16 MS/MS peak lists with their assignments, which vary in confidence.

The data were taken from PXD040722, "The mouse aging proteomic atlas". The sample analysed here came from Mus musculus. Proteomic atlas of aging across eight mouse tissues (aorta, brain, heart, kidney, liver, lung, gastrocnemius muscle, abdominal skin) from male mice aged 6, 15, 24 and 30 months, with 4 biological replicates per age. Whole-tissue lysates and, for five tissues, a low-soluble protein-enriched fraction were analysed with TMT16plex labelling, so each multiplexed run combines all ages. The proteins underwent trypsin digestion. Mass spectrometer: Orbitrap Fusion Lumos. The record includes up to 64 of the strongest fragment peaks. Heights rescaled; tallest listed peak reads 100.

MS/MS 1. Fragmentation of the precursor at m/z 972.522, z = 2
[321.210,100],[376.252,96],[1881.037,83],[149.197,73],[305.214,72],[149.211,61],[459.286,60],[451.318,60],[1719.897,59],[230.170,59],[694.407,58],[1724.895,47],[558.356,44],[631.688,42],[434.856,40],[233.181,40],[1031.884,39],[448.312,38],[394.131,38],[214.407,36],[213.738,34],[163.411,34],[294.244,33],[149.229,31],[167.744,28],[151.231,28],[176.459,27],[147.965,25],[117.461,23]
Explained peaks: no assignments
Best candidate: unidentified

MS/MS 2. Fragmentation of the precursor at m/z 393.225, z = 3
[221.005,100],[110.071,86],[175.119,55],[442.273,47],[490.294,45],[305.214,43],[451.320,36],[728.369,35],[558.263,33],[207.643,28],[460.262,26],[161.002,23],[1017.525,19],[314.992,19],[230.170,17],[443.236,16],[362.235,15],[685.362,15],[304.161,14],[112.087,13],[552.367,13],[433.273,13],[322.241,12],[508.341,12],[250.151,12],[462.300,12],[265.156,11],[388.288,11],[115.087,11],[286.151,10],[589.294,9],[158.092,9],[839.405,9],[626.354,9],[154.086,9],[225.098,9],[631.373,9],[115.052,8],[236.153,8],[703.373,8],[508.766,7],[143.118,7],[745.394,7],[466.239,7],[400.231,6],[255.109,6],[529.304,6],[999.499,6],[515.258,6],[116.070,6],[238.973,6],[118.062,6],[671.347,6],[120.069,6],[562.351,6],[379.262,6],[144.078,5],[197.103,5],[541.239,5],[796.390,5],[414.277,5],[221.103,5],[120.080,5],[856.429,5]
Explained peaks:
175.119 y1
304.161 y2
460.262 y3
745.394 y6
433.273 b1
490.294 b2
158.092 y1-NH3
286.151 y2-H2O
443.236 y3-NH3
558.263 y4-NH3
671.347 y5-NH3
728.369 y6-NH3
462.300 a2
112.087 R-NH3 immonium
305.214 cleaved tag
Best candidate: [+304.2071]-QGIDRER
Chance of being right: 70%
Could also be: [+304.2071]-QGLDRER (15%)

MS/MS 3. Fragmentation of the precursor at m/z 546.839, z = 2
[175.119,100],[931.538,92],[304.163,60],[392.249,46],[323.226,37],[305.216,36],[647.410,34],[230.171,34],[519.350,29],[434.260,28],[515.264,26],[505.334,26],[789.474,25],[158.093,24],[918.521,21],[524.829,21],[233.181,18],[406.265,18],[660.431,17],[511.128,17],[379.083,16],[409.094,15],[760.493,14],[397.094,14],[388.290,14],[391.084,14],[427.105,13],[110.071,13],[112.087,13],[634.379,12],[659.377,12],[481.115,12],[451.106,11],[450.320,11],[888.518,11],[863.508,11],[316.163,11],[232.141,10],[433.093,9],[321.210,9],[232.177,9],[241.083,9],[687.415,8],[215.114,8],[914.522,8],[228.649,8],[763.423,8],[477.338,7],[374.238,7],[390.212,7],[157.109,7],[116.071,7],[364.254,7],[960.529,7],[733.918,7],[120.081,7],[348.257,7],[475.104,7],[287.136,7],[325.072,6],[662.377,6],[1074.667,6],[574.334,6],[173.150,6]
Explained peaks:
175.119 y1
232.141 y2
574.334 y5
687.415 y6
406.265 b1
519.350 b2
647.410 b3
760.493 b4
157.109 y1-H2O
158.093 y1-NH3
215.114 y2-NH3
316.163 y3-NH3
112.087 R-NH3 immonium
305.216 cleaved tag
Best candidate: [+304.2071]-TIQLTGR
Chance of being right: 80%

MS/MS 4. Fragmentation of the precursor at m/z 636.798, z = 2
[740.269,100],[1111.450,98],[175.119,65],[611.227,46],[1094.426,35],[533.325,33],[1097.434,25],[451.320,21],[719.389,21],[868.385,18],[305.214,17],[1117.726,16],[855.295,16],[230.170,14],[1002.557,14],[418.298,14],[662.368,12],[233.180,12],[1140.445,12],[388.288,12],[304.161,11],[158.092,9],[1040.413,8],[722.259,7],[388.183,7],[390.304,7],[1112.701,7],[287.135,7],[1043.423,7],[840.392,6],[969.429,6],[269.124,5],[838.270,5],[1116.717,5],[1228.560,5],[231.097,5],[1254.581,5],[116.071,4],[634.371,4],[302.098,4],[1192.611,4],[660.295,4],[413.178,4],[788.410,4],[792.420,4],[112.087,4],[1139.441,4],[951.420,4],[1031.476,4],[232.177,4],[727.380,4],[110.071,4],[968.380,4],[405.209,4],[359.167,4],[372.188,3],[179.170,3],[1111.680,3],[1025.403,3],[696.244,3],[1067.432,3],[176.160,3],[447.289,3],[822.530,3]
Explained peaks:
175.119 y1
304.161 y2
611.227 y5
740.269 y6
855.295 y7
418.298 b1
533.325 b2
662.368 b3
719.389 b4
969.429 b6
158.092 y1-NH3
287.135 y2-NH3
722.259 y6-H2O
838.270 y7-NH3
951.420 b6-H2O
390.304 a1
634.371 a3
302.098 internal-DEG
112.087 R-NH3 immonium
305.214 cleaved tag
Best candidate: [+304.2071]-LDEGTC[+45.9877]ER
Chance of being right: 65%
Could also be: [+304.2071]-LDEGTEC[+45.9877]R (10%)

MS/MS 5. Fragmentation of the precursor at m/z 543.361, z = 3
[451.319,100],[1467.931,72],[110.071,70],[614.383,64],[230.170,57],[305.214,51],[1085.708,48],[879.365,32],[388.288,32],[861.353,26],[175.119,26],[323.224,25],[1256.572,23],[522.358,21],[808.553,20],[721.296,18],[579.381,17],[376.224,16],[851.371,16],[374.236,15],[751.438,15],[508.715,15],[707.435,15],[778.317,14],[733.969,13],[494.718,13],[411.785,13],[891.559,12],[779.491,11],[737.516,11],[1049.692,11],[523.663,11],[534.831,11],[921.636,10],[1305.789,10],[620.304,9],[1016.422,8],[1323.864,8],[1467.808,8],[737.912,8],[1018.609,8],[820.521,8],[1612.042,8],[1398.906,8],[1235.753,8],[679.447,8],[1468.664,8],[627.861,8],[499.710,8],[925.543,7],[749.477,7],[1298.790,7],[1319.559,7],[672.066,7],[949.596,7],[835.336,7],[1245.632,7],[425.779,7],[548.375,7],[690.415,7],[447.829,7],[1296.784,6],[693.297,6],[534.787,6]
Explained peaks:
451.319 y1
522.358 y2
749.477 y4
820.521 y5
891.559 y6
737.516 b1
808.553 b2
305.214 cleaved tag
Best candidate: [+304.2071]-K[+304.2071]AAVQAK[+304.2071]
Chance of being right: 75%

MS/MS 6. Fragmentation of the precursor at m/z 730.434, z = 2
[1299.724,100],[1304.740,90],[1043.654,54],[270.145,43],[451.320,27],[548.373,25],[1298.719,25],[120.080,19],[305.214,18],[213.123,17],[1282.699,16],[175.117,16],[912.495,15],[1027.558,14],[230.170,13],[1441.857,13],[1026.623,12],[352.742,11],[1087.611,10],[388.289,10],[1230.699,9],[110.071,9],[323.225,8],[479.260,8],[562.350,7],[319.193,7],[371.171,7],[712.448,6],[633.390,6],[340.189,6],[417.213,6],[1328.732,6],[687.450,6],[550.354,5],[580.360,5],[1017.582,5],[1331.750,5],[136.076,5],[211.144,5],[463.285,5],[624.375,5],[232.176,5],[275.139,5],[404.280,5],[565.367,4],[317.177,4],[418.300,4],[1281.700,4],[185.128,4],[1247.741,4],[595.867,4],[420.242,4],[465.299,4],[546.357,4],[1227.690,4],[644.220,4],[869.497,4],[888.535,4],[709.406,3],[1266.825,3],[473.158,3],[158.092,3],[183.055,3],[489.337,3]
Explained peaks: no assignments
Best candidate: not identified

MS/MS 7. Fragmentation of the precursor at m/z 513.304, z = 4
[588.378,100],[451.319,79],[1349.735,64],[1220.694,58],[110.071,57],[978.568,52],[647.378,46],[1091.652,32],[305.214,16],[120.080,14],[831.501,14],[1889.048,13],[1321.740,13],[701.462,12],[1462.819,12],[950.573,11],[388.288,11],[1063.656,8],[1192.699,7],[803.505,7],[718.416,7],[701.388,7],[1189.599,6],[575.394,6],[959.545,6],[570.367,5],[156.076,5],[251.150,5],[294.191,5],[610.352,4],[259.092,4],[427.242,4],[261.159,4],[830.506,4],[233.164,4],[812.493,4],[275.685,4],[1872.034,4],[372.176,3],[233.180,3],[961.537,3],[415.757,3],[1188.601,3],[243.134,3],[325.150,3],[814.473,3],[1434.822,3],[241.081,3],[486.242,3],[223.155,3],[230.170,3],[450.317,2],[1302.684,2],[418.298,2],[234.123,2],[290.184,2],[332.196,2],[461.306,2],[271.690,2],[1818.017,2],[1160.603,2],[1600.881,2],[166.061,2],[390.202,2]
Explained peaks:
451.319 y1
588.378 y2
830.506 y4
415.757 y4++
418.298 b1
1220.694 b8
1462.819 b10
570.367 y2-H2O
812.493 y4-H2O
1192.699 a8
1434.822 a10
233.164 internal-FL-CO
243.134 internal-LE
261.159 internal-FL
110.071 H immonium
120.080 F immonium
305.214 cleaved tag
Best candidate: [+304.2071]-INNNISFLLEHK[+304.2071]
Chance of being right: 25%

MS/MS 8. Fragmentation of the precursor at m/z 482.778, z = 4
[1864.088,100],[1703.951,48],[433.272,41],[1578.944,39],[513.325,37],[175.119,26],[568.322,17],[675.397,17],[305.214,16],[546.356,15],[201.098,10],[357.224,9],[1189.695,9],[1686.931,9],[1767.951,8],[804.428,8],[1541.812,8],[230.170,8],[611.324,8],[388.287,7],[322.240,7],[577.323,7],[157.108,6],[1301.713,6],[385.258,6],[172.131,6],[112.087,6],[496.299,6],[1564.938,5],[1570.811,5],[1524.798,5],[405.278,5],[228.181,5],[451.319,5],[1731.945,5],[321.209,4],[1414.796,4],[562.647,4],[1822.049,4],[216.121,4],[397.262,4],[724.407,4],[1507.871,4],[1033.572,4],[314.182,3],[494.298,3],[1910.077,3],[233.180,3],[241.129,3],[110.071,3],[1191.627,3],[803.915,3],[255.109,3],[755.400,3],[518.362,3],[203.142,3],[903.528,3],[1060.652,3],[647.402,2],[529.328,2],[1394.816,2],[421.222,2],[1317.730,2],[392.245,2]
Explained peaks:
175.119 y1
421.222 y3
577.323 y4
433.272 b1
546.356 b2
675.397 b3
1507.871 b7
157.108 y1-H2O
357.224 y3-CH4SO
513.325 y4-CH4SO
1060.652 y6-CH4SO
1189.695 y7-CH4SO
529.328 b2-NH3
405.278 a1
518.362 a2
647.402 a3
112.087 R-NH3 immonium
305.214 cleaved tag
Best candidate: [+304.2071]-QLEEK[+304.2071]DRVM[+15.9949]R
Chance of being right: 95%
Calculated mass: 1927.0806 Da

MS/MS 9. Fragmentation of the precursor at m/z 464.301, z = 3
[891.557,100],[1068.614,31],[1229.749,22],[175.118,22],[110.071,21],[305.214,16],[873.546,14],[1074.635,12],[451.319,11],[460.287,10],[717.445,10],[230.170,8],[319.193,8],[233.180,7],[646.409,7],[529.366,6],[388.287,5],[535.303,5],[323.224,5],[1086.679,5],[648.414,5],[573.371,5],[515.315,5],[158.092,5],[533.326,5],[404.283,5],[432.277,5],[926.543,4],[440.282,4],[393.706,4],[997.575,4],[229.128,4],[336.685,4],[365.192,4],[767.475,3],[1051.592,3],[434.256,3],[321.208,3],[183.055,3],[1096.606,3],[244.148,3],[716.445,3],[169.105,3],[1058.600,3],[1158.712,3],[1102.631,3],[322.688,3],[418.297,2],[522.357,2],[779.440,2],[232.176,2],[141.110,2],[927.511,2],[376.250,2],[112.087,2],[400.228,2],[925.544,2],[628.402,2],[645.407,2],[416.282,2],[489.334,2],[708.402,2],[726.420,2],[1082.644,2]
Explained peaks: no assignments
Best candidate: none found

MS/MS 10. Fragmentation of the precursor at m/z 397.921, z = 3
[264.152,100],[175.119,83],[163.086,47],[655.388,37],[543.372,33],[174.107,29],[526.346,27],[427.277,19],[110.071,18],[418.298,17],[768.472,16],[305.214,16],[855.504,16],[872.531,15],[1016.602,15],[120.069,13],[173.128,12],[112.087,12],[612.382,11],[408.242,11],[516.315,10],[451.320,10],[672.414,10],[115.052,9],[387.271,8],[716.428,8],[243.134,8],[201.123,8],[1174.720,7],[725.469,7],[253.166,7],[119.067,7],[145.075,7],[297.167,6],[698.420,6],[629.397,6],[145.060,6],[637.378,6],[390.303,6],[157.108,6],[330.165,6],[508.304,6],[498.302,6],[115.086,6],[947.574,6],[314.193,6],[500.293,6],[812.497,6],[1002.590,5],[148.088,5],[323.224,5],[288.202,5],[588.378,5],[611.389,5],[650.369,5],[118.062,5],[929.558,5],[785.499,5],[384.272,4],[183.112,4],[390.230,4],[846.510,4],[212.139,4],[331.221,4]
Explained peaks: no assignments
Best candidate: not identified

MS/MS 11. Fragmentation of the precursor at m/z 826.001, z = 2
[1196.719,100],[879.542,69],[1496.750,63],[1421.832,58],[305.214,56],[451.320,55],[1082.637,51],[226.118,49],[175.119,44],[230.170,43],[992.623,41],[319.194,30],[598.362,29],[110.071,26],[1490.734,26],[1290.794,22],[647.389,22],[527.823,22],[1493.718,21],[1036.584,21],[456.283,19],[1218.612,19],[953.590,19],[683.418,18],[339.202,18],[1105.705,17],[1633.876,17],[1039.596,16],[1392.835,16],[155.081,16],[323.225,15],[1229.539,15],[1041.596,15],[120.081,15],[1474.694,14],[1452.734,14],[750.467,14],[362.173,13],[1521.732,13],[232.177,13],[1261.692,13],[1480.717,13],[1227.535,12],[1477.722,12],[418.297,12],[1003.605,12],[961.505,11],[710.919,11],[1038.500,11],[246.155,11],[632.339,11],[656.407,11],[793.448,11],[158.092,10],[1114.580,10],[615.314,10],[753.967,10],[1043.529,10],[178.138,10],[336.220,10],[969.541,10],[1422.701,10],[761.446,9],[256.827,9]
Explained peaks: no assignments
Best candidate: no confident match

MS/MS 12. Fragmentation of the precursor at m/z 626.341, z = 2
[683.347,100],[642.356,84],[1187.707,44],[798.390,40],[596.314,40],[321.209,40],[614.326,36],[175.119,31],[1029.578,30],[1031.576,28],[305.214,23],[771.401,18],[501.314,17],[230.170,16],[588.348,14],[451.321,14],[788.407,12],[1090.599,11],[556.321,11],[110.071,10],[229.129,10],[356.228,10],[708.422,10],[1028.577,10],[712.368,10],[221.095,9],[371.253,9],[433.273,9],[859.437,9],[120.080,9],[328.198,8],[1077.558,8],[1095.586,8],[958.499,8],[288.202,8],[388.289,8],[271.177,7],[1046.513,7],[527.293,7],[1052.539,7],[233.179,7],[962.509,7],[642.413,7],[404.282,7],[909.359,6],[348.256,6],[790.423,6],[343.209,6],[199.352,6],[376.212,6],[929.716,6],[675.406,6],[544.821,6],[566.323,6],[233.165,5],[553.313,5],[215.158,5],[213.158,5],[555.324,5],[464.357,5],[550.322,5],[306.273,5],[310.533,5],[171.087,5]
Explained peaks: no assignments
Best candidate: no peptide assigned

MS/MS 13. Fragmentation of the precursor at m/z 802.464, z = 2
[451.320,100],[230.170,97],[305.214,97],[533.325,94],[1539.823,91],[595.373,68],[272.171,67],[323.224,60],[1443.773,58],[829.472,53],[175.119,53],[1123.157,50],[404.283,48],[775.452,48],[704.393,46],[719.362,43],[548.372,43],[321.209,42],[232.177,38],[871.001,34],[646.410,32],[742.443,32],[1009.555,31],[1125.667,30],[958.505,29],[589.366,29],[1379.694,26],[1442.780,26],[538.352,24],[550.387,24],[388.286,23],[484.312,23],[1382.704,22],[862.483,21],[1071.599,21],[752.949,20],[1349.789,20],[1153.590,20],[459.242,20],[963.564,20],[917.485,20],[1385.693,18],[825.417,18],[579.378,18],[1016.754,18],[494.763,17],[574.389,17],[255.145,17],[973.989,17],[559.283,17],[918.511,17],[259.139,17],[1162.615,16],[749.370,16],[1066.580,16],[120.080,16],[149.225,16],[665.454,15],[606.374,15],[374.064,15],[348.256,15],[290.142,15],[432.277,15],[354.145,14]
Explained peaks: no assignments
Best candidate: no confident match

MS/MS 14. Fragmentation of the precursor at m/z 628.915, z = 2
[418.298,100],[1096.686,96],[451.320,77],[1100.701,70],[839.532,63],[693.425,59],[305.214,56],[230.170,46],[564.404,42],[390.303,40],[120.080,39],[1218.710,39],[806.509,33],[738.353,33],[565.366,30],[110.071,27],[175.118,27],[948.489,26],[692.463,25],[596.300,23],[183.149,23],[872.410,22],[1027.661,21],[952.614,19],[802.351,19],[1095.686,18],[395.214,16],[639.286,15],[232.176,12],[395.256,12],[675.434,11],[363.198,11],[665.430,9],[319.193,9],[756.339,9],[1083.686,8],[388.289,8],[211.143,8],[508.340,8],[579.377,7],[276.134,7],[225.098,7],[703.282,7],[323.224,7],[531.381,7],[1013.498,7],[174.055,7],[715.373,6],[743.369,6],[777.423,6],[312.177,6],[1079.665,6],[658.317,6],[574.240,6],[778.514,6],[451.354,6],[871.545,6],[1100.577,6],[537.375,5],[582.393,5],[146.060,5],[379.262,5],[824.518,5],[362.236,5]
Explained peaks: no assignments
Best candidate: no reliable match

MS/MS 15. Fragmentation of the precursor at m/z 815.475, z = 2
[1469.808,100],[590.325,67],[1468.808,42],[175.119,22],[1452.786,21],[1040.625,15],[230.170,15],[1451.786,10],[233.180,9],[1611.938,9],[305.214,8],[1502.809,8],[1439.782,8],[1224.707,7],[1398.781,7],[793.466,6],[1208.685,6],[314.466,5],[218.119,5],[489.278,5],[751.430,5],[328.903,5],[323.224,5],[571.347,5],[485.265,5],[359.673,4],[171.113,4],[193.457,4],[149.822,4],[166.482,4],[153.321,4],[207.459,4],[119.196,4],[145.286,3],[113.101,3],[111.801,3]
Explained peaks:
175.119 y1
489.278 y4
590.325 y5
1040.625 b4
571.347 b5++
305.214 cleaved tag
Best candidate: [+304.2071]-TSK[+304.2071]DTVSQR
Chance of being right: 75%

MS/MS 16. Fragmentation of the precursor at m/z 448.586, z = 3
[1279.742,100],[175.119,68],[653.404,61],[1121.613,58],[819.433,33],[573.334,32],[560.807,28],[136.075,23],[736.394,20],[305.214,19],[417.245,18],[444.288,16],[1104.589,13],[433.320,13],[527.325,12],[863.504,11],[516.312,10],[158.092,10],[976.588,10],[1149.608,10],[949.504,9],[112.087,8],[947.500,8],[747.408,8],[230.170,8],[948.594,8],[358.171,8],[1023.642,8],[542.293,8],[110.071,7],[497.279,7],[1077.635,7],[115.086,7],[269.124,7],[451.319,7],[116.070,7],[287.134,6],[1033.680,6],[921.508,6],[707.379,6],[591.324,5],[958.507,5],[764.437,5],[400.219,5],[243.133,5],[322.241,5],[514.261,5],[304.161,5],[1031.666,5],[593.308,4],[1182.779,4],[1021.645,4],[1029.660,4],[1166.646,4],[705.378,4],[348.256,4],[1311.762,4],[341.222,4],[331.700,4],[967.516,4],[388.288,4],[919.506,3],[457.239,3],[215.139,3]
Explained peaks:
175.119 y1
304.161 y2
417.245 y3
516.312 y4
158.092 y1-NH3
287.134 y2-NH3
400.219 y3-NH3
764.437 b4-CH4SO
863.504 b5-CH4SO
976.588 b6-CH4SO
112.087 R-NH3 immonium
136.075 Y immonium
305.214 cleaved tag
Best candidate: [+304.2071]-GRM[+15.9949]YVLER
Chance of being right: 80%